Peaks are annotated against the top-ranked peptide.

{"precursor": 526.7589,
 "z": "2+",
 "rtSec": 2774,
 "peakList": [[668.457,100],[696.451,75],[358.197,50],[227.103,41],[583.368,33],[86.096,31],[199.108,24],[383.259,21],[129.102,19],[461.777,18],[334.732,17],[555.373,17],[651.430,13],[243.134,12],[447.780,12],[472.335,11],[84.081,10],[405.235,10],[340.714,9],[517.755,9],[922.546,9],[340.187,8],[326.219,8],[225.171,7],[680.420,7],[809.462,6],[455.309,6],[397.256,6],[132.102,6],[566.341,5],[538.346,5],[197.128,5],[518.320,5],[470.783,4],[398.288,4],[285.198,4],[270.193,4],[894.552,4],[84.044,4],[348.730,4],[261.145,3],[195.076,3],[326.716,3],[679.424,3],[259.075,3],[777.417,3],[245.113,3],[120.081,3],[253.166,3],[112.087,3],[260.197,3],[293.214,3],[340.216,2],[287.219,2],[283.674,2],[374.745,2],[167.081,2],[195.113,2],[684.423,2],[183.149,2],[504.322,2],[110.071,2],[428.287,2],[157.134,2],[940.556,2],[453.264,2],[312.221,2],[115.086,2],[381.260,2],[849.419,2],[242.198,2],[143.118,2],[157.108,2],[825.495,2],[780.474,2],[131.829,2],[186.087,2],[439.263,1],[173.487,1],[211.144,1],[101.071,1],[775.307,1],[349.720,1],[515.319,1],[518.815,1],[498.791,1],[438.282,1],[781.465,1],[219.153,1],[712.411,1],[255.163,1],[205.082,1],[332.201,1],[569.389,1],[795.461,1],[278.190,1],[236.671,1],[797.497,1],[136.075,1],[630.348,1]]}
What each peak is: 132.102 [y1 +L], 260.197 [y2 +K], 428.287 [y4 +PA], 515.319 [y5 +S], 630.348 [y6 +D], 777.417 [y7 +F], 259.075 [b2-NH3], 775.307 [b7-H2O], 101.071 [a1], 517.755 [prec-H2O++], 84.044 [imm(Q-NH3)], 84.081 [imm(K-NH3)], 86.096 [imm(L/I)], 120.081 [imm(F)]
Likeliest peptide: QM[Oxidation]FDSPAKL
Estimated confidence: strong
Formula: C46H73N11O15S | Calculated mass: 1051.5008 Da | Mass error: +2.3 ppm | Share of listed intensity explained: 10% | Cleavages seen: 6 of 8 | Source protein: Zinc finger protein 423 (ZNF423, Q2M1K9) | Species: Homo sapiens | Measured neutral mass: 1051.503 Da | Stretches of unproven order: Q1-M2, P6-A7
Probable co-eluting peptide: RLKGQIPEI (2+, m/z 527.32): 261.145 [y2], 270.193 [b2], 358.197 [y3], 398.288 [b3], 455.309 [b4], 583.368 [b5], 696.451 [b6], 922.546 [b8]

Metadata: The sample derives from Homo sapiens. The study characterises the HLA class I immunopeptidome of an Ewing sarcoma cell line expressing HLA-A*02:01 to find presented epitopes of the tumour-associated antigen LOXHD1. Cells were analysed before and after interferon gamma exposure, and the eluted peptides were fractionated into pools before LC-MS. Experimental condition: run type: fraction series; strain: SK-N-MC expressing HLA-A*02:01; material: cells; health: Ewing sarcoma; treatment: interferon gamma; dose: 100 IU/mL; time: 24 h; extract: HLA class I peptides (bb7.2 immunoprecipitation); fraction: 9. No protease was added before measurement. Instrument = Orbitrap Fusion; fragmentation = HCD.